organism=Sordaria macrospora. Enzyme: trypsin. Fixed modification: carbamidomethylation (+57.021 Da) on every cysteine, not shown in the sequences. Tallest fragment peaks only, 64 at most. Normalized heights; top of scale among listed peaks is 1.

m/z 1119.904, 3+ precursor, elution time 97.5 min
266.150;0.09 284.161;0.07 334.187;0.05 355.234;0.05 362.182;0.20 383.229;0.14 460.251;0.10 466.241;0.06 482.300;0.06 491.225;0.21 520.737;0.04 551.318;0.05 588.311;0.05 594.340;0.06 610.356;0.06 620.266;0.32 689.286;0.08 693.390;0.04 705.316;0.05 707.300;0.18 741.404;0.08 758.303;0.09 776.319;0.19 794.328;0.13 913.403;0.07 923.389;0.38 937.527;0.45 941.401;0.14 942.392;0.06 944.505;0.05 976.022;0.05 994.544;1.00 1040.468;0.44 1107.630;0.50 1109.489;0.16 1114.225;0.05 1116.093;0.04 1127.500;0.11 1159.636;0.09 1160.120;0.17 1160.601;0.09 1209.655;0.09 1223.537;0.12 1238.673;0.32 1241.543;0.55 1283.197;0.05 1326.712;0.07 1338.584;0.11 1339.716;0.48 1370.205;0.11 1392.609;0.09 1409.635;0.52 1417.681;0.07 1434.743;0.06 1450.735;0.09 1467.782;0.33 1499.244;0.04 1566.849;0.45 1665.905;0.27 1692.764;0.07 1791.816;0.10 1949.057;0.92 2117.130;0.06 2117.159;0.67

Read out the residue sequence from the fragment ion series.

Taking the precursor at m/z 1119.904 with its charge of 3+, we get a neutral mass of 3356.690 Da.

y ladder, starting at 19.018 for water plus a proton, read from the C-terminus:
y? 466.241: +447.223 = a gap, left open
y? 594.340: +128.099 = K
y? 741.404: +147.064 = F
y? 937.527: +196.123 = a gap, perhaps P + V
y? 994.544: +57.017 = G
y? 1107.630: +113.086 = L/I
y? 1238.673: +131.043 = M
y? 1339.716: +101.043 = T
y? 1467.782: +128.066 = Q
y? 1566.849: +99.067 = V
y? 1665.905: +99.056 = V
y? 1949.057: +283.152 = a gap, perhaps P + W
y? 2117.159: +168.102 = a gap, perhaps A + P
From the last y ion to the intact peptide (MH+): 1240.54 = a gap, left open

Take a proton (1.007) as the start and read the b series from the N-terminus:
b? 362.182: +361.175 = a gap, left open
b? 491.225: +129.043 = E
b? 620.266: +129.041 = E
b? 707.300: +87.034 = S
b? 794.328: +87.028 = S
b? 941.401: +147.073 = F
b? 1040.468: +99.067 = V
b? 1127.500: +87.032 = S
b? 1241.543: +114.043 = N
b? 1338.584: +97.041 = P
b? 1409.635: +71.051 = A

Partial sequence: <361.175>EESSFVSNPA<283.152>VVQTMLG<196.123>FK<447.223>. I and L are not distinguished.

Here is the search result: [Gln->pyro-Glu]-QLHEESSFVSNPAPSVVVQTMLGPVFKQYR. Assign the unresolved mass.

361.175: [Gln->pyro-Glu]-QLH, 361.175 by calculation
283.152: PSV, 283.153 by calculation
196.123: PV, 196.121 by calculation
447.223: QYR, 447.223 by calculation
Calculated mass 3356.686 Da; observed 3356.690 Da.

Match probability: 99%
What each peak is: 266.150 internal PAP, 284.161 internal PSV, 334.187 a(3), 362.182 b(3), 383.229 internal PSVV, 466.241 y(3), 482.300 internal PSVVV, 491.225 b(4), 520.737 b(9)++, 551.318 internal PAPSVV, 594.340 y(4), 610.356 internal PSVVVQ, 620.266 b(5), 689.286 b(6)-H2O, 705.316 b(13)++, 707.300 b(6), 741.404 y(5), 776.319 b(7)-H2O, 794.328 b(7), 913.403 a(8), 923.389 b(8)-H2O, 937.527 y(7), 941.401 b(8), 994.544 y(8), 1040.468 b(9), 1107.630 y(9), 1109.489 b(10)-H2O, 1114.225 p-NH3+++, 1116.093 y(20)++, 1127.500 b(10), 1223.537 b(11)-H2O, 1238.673 y(10), 1241.543 b(11), 1338.584 b(12), 1339.716 y(11), 1392.609 b(13)-NH3, 1409.635 b(13), 1450.735 y(12)-NH3, 1467.782 y(12), 1566.849 y(13), 1665.905 y(14), 1949.057 y(17), 2117.159 y(19)